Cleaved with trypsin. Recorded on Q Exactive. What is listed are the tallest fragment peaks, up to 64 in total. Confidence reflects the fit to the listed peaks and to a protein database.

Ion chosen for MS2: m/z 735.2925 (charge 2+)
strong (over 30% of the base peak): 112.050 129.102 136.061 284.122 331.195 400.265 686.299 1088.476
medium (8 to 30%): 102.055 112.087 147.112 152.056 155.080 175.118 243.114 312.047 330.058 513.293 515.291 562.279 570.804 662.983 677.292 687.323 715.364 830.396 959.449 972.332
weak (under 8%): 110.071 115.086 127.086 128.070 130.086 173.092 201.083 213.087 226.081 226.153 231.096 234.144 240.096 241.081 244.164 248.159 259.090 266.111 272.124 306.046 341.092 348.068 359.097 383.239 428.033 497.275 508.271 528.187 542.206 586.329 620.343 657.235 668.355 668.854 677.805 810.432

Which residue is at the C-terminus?
Arginine [R].

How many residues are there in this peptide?
12 residues.

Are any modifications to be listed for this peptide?
Yes. The peptide carries the following: phosphorylation on T1.

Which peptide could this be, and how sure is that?
T(ph)AEEEDEADPKR - 0.99

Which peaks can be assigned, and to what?
immonium E = 102.055, immonium R-NH3 = 112.087, b2-H3PO4 = 155.080, y1 = 175.118, b3-H3PO4 = 284.122, y3-NH3 = 383.239, y3 = 400.265, y4-H2O = 497.275, y4 = 515.291, b5-H3PO4 = 542.206, y5 = 586.329, b6-H3PO4 = 657.235, parent-H3PO4++ = 686.299, y6 = 715.364, y7 = 830.396, y8 = 959.449, b9-H3PO4 = 972.332, y9 = 1088.476

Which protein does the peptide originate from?
Parathymosin (Ptms, P04550, Rattus norvegicus), residues 82 to 93.

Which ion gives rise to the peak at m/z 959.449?
The peak at m/z 959.449 is y8: the last 8 residues (EDEADPKR), charge 1+.

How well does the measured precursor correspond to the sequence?
Compared with the calculated m/z (735.2932), the error amounts to -1.0 ppm.